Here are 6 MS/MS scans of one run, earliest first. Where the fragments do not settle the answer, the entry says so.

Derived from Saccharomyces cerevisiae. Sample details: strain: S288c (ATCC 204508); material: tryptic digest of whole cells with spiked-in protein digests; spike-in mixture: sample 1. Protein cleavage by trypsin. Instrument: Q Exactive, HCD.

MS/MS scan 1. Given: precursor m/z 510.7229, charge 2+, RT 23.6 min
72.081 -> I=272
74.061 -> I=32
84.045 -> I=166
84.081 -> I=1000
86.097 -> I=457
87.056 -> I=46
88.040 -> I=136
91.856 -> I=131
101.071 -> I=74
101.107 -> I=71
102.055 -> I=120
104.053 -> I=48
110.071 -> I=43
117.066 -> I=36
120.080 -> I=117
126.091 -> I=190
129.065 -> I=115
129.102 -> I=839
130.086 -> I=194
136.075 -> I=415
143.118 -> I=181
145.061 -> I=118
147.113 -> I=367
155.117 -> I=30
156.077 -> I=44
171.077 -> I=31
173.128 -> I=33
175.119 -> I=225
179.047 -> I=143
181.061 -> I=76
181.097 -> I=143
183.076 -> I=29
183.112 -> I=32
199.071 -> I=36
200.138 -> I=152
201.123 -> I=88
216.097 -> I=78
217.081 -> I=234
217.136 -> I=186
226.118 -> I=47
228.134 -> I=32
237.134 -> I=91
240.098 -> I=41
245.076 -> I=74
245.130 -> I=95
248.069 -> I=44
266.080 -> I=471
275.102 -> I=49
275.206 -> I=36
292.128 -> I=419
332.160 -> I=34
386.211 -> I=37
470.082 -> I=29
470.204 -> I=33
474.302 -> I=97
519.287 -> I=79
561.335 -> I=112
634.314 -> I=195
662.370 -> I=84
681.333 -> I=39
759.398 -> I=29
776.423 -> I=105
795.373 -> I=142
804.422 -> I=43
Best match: unidentified

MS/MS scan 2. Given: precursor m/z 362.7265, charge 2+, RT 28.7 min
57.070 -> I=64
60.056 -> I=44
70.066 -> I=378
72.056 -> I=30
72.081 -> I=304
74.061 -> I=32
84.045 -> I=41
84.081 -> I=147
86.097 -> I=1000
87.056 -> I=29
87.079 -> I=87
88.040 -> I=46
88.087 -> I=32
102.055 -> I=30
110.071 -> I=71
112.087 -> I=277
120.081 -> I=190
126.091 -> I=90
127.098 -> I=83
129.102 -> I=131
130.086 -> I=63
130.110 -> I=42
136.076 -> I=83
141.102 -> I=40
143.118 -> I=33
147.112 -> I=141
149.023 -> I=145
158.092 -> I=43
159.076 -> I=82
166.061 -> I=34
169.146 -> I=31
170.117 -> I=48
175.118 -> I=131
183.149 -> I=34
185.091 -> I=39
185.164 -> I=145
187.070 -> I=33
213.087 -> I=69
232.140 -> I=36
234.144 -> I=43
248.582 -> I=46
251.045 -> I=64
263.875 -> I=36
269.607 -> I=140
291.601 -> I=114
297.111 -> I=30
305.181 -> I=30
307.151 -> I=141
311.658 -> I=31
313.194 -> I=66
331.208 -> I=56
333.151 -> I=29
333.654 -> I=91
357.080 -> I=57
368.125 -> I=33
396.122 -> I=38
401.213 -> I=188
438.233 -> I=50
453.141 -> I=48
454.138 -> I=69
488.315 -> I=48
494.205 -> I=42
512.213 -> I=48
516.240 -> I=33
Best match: VHGKVGK
Estimated confidence: low, 40%
Marked peaks: Imm-V 72.081 | Imm-K-NH3 84.081 | Imm-H 110.071 | y1-H2O 129.102 | y1-NH3 130.086 | y1 147.112 | y6++ 313.194 | y5 488.315

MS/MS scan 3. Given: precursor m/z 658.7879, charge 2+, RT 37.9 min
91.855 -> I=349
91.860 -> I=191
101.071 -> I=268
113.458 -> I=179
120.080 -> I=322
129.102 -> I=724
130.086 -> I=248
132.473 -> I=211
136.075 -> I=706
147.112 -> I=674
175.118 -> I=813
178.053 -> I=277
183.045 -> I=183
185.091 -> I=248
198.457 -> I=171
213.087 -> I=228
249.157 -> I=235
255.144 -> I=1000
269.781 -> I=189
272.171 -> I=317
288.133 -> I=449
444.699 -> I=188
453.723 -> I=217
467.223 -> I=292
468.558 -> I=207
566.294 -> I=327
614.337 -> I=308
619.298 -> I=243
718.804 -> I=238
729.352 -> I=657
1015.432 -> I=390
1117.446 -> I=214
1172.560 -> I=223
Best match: ETAGNDYVYER
Estimated confidence: fairly high, 90%
Source protein: Mitochondrial translation factor 2 (MTF2, P10849)
Species: Saccharomyces cerevisiae
Marked peaks: Imm-Y 136.075 | y1 175.118 | b2-H2O 213.087 | y3 467.223 | y4 566.294 | y5 729.352 | y8 1015.432

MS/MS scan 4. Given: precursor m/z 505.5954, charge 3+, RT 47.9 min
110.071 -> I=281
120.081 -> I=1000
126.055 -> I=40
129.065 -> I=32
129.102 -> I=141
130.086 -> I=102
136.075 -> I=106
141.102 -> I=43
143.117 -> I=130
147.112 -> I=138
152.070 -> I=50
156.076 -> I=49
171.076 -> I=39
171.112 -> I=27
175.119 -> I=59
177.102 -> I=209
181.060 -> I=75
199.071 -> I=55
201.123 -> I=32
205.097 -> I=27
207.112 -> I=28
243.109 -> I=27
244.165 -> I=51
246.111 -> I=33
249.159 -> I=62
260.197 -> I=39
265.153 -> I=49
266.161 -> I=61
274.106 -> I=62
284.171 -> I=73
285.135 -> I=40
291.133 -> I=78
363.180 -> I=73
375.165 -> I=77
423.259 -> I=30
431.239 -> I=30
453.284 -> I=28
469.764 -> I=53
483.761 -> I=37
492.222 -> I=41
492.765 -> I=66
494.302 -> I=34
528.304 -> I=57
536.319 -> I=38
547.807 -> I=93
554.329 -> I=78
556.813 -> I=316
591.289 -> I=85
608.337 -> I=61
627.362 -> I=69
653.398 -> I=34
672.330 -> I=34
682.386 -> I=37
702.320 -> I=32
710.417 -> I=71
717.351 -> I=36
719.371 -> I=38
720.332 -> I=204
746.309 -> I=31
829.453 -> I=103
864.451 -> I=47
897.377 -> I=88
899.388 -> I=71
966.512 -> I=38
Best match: none found

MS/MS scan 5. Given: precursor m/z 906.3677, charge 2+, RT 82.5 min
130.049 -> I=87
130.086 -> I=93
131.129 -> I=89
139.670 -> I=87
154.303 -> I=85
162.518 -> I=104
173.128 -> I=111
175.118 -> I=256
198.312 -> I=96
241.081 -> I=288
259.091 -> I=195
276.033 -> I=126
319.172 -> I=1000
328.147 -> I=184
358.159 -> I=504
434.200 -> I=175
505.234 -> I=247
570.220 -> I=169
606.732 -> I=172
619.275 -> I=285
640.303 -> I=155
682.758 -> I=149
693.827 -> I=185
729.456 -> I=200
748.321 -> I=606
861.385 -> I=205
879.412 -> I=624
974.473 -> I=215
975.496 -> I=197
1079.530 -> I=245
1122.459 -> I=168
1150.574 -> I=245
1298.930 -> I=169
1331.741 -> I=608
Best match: none found

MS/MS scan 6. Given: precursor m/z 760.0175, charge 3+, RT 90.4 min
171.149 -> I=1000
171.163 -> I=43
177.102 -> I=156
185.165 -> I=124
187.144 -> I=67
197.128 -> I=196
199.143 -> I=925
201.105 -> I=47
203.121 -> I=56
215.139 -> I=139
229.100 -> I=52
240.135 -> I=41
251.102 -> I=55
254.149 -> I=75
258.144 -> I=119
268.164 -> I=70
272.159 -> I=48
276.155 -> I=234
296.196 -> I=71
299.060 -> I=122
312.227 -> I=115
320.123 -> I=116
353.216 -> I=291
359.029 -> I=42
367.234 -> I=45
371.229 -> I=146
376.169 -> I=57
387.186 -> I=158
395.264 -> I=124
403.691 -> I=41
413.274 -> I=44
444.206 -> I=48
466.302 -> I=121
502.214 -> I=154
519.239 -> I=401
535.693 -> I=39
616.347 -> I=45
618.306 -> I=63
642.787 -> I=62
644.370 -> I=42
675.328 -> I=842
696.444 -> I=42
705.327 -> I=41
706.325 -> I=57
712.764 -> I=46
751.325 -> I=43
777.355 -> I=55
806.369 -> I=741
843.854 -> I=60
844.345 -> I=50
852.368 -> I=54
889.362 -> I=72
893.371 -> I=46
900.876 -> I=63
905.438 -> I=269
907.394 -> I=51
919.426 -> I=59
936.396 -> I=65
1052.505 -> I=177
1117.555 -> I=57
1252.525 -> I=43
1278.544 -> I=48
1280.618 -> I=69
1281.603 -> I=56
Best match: no reliable match